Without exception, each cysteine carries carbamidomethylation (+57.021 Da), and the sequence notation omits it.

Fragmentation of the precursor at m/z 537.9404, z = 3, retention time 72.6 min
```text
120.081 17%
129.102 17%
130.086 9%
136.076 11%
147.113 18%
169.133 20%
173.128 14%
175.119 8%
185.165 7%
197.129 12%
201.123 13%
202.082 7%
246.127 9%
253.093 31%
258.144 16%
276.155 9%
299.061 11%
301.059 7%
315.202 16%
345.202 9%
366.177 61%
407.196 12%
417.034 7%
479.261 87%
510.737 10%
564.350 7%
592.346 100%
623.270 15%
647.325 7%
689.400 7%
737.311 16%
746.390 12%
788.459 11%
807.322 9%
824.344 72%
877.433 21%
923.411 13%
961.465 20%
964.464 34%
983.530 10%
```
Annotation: 147.113 = y1 +K | 276.155 = y2 +E | 407.196 = y3 +M | 623.270 = y5 +SE | 737.311 = y6 +N | 824.344 = y7 +S | 923.411 = y8 +V | 510.737 = y9^2+ +P | 253.093 = b2 +DH | 366.177 = b3 +L | 479.261 = b4 +L | 592.346 = b5 +I | 689.400 = b6 +P | 345.202 = b6^2+ | 788.459 = b7 +V | 129.102 = y1-H2O | 130.086 = y1-NH3 | 258.144 = y2-H2O | 807.322 = y7-NH3 | 564.350 = a5 | 169.133 = int PV-CO | 197.129 = int PV | 202.082 = int SN
What it could be:
* DHLLIPVSNSEMEK | 99%
Modified residues: none
Mass error: +1.2 ppm
Share of listed intensity explained: 72%
Cleavages seen: 11 of 13
Measured neutral mass: 1610.799 Da

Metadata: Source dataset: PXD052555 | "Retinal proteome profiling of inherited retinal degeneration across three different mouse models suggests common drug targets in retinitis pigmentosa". Sample source (organism): Mus musculus. Sample details: material: retina; genotype: wild type; health: healthy; time: postnatal day 38; setting: dark rearing to postnatal day 28, then cyclic light rearing for 9 days; sex: female. The peptides come from proteins digested with trypsin. Acquisition: HCD on Q Exactive.